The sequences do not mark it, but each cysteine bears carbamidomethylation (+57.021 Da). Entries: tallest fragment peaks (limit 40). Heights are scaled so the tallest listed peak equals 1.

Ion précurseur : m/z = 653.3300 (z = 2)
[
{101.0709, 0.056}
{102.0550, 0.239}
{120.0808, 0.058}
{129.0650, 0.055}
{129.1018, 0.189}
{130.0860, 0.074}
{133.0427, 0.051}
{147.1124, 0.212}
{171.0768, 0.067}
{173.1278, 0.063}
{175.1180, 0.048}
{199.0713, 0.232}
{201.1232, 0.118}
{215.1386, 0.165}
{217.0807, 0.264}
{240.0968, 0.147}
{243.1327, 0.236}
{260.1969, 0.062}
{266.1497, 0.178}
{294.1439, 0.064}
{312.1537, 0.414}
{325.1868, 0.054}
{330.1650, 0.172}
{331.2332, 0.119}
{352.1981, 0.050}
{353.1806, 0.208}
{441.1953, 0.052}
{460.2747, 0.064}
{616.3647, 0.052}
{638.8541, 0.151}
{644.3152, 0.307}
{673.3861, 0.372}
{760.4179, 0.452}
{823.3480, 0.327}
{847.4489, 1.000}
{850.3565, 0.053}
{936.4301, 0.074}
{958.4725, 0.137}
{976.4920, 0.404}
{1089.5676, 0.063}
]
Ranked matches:
#1 ESLESSGGVEALK, probability 99%
Elemental formula: C54H92N14O23; Theoretical neutral mass: 1304.6460 Da; Explained intensity: 73%; Residues whose order the peaks leave open: E1-S2, G8-V9
Labelled peaks: [(102.0550, "a_1"), (129.1018, "y_1-18"), (130.0860, "y_1-17"), (147.1124, "y_1"), (173.1278, "int SL-28"), (199.0713, "b_2-18"), (201.1232, "int SL"), (215.1386, "int LE-28"), (217.0807, "b_2"), (243.1327, "int LE"), (260.1969, "y_2"), (312.1537, "b_3-18"), (330.1650, "b_3"), (331.2332, "y_3"), (441.1953, "b_4-18"), (460.2747, "y_4"), (616.3647, "y_6"), (673.3861, "y_7"), (760.4179, "y_8"), (847.4489, "y_9"), (958.4725, "y_10-18"), (976.4920, "y_10"), (1089.5676, "y_11")]

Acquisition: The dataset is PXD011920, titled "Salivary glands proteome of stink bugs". Salivary glands of four mature females per species dissected, sonicated in extraction buffer, centrifuged; reduced, alkylated, 2D Clean-Up Kit, in-solution trypsin digestion; nanoLC-ESI Q Exactive Plus, positive mode. The sample: material: salivary glands (mature females); extract: soluble protein, trypsin digest. The peptides result from digestion with trypsin. Spectra from Q Exactive Plus.